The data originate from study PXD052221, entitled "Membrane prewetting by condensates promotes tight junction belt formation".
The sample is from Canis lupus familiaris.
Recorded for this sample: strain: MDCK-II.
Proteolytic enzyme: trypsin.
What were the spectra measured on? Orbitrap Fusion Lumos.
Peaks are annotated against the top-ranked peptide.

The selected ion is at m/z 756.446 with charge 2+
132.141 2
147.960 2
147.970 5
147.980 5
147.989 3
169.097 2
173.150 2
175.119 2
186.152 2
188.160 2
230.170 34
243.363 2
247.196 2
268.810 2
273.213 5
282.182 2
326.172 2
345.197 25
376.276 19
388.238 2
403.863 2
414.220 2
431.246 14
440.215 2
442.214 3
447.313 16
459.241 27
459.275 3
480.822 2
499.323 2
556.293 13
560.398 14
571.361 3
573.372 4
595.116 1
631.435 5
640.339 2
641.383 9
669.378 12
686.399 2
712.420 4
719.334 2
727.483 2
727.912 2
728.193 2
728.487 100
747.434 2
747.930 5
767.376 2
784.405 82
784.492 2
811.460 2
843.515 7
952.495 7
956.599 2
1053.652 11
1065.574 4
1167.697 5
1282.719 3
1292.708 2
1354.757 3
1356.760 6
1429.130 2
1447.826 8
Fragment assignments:
* 169.097 = int(PA)
* 230.170 = intact tag
* 282.182 = int(PAL)
* 326.172 = int(PLD)
* 345.197 = b1
* 376.276 = y1
* 431.246 = a2
* 440.215 = int(NPLD)
* 442.214 = b2-NH3
* 447.313 = y2
* 459.241 = b2
* 556.293 = b3
* 560.398 = y3
* 631.435 = y4
* 641.383 = a4
* 669.378 = b4
* 728.487 = y5
* 747.434 = precursor-H2O++
* 747.930 = precursor-NH3++
* 767.376 = b5-NH3
* 784.405 = b5
* 843.515 = y6
* 952.495 = b7
* 956.599 = y7
* 1053.652 = y8
* 1065.574 = b8
* 1167.697 = y9
ID: [+229.1629]-DNPLDPALAK[+229.1629] (confident, 99%)
Calculated monoisotopic mass: 1510.8761 Da
Matched intensity: 82%
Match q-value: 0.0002
Measured neutral mass: 1510.877 Da
Order not fixed by the main ion series: none